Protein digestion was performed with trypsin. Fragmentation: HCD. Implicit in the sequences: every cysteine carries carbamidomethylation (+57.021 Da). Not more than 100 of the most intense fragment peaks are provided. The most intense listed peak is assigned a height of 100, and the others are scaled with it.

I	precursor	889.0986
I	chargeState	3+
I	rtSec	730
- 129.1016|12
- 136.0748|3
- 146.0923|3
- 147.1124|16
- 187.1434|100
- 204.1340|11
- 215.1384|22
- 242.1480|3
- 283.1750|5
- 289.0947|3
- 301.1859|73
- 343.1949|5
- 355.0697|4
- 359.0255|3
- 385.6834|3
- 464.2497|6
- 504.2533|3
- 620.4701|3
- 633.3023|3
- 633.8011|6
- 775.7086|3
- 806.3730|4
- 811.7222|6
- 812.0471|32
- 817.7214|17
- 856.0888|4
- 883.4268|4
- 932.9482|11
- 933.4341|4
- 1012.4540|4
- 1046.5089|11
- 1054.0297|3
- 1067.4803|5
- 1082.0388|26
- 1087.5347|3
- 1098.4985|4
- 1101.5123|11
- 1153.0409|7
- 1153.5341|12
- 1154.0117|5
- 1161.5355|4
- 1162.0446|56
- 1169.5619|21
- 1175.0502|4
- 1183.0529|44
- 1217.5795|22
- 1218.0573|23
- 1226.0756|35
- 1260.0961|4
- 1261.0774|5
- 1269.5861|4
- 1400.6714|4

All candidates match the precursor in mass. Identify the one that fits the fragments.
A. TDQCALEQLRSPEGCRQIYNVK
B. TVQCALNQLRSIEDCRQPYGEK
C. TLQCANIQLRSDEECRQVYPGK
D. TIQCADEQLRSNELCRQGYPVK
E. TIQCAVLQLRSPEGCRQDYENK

The peptide is TLQCANIQLRSDEECRQVYPGK (C).

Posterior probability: 0.99
Annotation:
* 187.14 = a2
* 301.19 = y3
* 1162.04 = y19++
* 1183.05 = b19++
* 1226.08 = y20++
* 1082.04 = y18++
* 215.14 = b2
* 817.72 = y20+++
* 147.11 = y1
* 129.10 = y1-H2O
* 1153.53 = y19-NH3++
* 204.13 = y2
* 1101.51 = b18++
* 1046.51 = y17++
* 932.95 = y15++
* 1153.04 = y19-H2O++
* 464.25 = y4
* 343.19 = b3
* 283.18 = y3-H2O
* 883.43 = precursor-NH3+++
* 1260.10 = b21++
* 242.15 = int LQ
* 633.30 = y10++
* 289.09 = int QC
* 504.25 = y8++
* 136.07 = imm Y